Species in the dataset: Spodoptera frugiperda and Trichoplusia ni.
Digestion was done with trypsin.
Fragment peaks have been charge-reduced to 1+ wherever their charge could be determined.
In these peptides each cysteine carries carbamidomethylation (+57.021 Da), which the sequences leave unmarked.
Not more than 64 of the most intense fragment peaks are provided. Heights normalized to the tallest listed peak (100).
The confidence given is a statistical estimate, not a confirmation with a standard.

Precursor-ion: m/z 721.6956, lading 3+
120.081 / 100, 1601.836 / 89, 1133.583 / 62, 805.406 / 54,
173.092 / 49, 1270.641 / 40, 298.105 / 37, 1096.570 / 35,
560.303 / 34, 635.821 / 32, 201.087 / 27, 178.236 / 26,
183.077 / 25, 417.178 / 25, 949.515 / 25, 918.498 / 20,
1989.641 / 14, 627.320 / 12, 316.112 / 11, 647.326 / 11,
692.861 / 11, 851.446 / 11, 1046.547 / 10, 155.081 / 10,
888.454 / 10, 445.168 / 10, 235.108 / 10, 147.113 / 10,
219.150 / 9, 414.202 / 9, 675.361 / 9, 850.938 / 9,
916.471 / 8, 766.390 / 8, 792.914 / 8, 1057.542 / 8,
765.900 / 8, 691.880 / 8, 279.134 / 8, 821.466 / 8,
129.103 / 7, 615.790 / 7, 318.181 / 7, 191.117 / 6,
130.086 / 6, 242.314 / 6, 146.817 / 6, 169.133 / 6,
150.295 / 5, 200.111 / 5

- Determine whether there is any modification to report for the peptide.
  Negative.

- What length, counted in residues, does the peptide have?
  20 residues in total.

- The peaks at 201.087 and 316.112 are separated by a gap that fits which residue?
  The difference is 115.025, which corresponds to aspartate (D), residue mass 115.027.

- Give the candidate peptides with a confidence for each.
  EADFVAFIHSQIGTSPTSQK
Confidence in the match: high, 99%

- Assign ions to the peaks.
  [(120.081, "immonium F"), (1601.836, "y15"), (1133.583, "y11"), (805.406, "y8"), (173.092, "a2"), (1270.641, "y12"), (298.105, "b3-H2O"), (560.303, "y5"), (635.821, "y12++"), (201.087, "b2"), (183.077, "b2-H2O"), (918.498, "y9"), (316.112, "b3"), (1046.547, "y10"), (445.168, "b4-H2O"), (147.113, "y1"), (414.202, "internal PTSQ"), (792.914, "y15-NH3++"), (765.900, "y14++"), (129.103, "y1-H2O"), (318.181, "internal FVA"), (130.086, "y1-NH3")]

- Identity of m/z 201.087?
  Identity of m/z 201.087: b2 - the first 2 residues (EA), charge 1+.

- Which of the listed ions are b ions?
  b2 and b3.

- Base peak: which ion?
  The peak at m/z 120.081 comes from immonium F, that is, the immonium ion of phenylalanine.